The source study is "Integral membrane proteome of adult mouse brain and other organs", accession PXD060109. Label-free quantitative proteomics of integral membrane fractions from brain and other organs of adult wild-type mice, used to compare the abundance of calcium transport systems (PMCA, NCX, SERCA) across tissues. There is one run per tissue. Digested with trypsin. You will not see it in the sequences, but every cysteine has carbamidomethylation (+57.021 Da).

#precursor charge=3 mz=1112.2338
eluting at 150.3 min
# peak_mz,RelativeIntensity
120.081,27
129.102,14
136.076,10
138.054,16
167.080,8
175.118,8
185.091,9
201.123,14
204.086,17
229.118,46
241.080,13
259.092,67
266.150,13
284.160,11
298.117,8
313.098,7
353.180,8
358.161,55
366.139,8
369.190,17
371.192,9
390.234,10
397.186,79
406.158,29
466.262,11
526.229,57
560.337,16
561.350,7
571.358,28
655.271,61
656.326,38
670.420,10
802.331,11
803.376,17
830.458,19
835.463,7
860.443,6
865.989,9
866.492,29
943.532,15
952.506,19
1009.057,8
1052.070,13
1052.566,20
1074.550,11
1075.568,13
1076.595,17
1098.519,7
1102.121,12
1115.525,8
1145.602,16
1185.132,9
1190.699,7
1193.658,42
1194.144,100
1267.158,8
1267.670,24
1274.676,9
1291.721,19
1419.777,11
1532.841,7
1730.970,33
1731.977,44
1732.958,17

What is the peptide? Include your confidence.
[Gln->pyro-Glu]-QWVEEFFPSVSLGDPTLETLLQQFGLKDK
Chance of being right: 0.99
Other candidates: none found

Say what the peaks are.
{"120.081": "F immonium", "129.102": "y1-H2O", "266.150": "int. PSV-H2O", "284.160": "int. PSV", "298.117": "b2", "358.161": "int. VEE", "369.190": "a3", "371.192": "int. PSVS", "390.234": "y3", "397.186": "b3", "406.158": "int. EEF", "526.229": "b4", "560.337": "y5", "655.271": "b5", "802.331": "b6", "835.463": "y7", "865.989": "y15²⁺", "1052.070": "y19²⁺", "1052.566": "y19²⁺+i", "1076.595": "y9", "1185.132": "y22-NH3²⁺", "1193.658": "y22²⁺", "1267.158": "y23²⁺", "1267.670": "y23²⁺+i", "1419.777": "y12", "1532.841": "y13", "1730.970": "y15", "1731.977": "y15+i"}
Looks chimeric with: DLTSDDVQQLQNMLGCELQAMLCVPVISR/3 at m/z 1111.87, with y1 175.118, b2 229.118, y5 571.358, y6 670.420, y7 830.458, y8 943.532